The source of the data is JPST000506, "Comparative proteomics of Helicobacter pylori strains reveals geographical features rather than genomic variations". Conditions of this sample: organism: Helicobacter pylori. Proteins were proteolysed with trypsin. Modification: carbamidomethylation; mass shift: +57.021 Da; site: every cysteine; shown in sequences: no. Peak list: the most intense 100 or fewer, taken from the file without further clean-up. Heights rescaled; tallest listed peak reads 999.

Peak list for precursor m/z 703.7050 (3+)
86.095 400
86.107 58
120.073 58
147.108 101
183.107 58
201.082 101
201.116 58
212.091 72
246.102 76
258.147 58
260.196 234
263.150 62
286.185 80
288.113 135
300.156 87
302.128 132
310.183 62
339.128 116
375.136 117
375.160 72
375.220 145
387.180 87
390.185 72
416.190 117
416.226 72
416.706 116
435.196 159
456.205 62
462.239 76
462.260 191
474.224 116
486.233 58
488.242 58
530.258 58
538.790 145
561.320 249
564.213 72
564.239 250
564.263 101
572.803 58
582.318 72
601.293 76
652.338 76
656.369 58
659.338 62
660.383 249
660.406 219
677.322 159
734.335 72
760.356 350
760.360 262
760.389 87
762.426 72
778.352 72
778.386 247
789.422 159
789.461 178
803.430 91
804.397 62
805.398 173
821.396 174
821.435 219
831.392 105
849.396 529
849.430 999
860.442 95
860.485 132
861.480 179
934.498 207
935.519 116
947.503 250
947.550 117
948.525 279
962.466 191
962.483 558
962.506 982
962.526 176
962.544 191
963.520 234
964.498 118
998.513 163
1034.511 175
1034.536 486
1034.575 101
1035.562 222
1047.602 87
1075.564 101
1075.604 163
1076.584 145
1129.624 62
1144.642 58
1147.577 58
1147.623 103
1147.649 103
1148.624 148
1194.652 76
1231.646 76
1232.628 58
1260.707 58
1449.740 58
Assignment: RYDELTALLSSAEVVSDIK
Chance of being right: 0.99
Other possibilities: none
Matched intensity: 37% | Cleavages seen: 15 of 18 | Species: Helicobacter pylori | Measured neutral mass: 2108.093 Da
Peak annotations:
| m/z | ion |
|---|---|
| 260.20 | y2 |
| 375.22 | y3 |
| 462.26 | y4 |
| 561.32 | y5 |
| 660.38 | y6 |
| 789.42 | y7 |
| 860.49 | y8 |
| 947.50 | y9 |
| 1034.54 | y10 |
| 1147.62 | y11 |
| 1260.71 | y12 |
| 435.20 | b3 |
| 564.24 | b4 |
| 677.32 | b5 |
| 778.39 | b6 |
| 849.40 | b7 |
| 962.48 | b8 |
| 1075.56 | b9 |
| 1449.74 | b13 |
| 1129.62 | y11-H2O |
| 760.36 | b6-H2O |
| 831.39 | b7-H2O |
| 572.80 | b10-H2O²⁺ |
| 1231.65 | b11-H2O |
| 1232.63 | b11-NH3 |
| 652.34 | b12-NH3²⁺ |
| 934.50 | a8 |
| 300.16 | internal AEV |
| 86.10 | imm(L/I) |